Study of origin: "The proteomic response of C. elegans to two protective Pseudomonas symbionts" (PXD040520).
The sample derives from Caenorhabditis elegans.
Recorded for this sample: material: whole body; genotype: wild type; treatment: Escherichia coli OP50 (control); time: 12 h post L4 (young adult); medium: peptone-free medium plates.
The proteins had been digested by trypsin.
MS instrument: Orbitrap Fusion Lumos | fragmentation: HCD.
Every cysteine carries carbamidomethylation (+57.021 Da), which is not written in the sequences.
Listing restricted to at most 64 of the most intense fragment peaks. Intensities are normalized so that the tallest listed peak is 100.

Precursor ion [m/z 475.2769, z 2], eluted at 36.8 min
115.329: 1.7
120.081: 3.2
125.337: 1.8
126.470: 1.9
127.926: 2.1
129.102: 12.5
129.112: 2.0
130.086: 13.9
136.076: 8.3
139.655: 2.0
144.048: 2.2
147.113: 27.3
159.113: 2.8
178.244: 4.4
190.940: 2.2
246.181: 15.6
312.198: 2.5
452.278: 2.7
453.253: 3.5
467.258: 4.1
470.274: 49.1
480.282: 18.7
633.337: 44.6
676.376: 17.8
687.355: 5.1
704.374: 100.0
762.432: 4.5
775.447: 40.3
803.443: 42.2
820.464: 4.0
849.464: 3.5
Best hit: RVVDYAVK (confidence 99%)
Mods: none
Theoretical neutral mass: 948.5393 Da
Mass error: -0.0 ppm
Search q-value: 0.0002
Protein match: Electron transfer flavoprotein subunit beta (etfb-1, Q9TXI4)
Protein's organism: Caenorhabditis elegans
Annotation:
y(1)	147.113
y(2)	246.181
y(4)	480.282
b(4)	470.274
b(5)	633.337
b(6)	704.374
b(7)	803.443
y(1)-18	129.102
y(1)-17	130.086
a(1)	129.112
a(6)	676.376
a(7)	775.447
Imm-Y	136.076